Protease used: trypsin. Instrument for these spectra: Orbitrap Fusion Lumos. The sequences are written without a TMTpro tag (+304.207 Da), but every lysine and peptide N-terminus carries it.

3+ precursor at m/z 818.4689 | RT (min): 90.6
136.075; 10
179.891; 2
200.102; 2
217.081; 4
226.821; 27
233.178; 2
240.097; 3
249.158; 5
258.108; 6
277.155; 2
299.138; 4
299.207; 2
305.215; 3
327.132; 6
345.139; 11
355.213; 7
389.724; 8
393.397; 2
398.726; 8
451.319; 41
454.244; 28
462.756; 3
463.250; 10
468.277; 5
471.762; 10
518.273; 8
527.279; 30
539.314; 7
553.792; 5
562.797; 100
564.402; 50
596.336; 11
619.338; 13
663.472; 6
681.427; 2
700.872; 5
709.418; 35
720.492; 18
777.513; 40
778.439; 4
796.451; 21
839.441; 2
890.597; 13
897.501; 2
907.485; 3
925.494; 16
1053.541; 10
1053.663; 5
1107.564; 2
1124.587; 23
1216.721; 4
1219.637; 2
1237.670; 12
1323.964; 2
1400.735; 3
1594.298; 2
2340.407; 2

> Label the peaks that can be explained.
y1+	451.32
y2+	564.40
y3+	663.47
y4+	720.49
y5+	777.51
y6+	890.60
y7+	1053.66
y8+	1216.72
b1+	468.28
b2+	539.31
b3+	596.34
b4+	709.42
b5+	796.45
b6+	925.49
b7+	1053.54
b8+	1124.59
b9+	1237.67
b10+	1400.74
b5-H2O+	778.44
b6-H2O+	907.49
b8-NH3+	1107.56
a4+	681.43
a6+	897.50
internal QA	200.10
internal SE	217.08
internal EQ-H2O	240.10
internal LY-CO	249.16
internal EQ	258.11
internal LY	277.16
internal YY-CO	299.14
internal YY	327.13
internal SEQ	345.14
Imm-Y	136.08
tag ion	305.22

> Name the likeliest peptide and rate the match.
YAGLSEQALYYIGGVIK [99%]

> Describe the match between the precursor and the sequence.
Expected m/z 818.4694; deviation -0.6 ppm.

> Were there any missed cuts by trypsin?
Zero missed sites.

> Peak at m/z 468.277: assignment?
Peak m/z 468.277 -> b1+: the first residue (Y), charge 1+.

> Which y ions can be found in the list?
y1, y2, y3, y4, y5, y6, y7 and y8.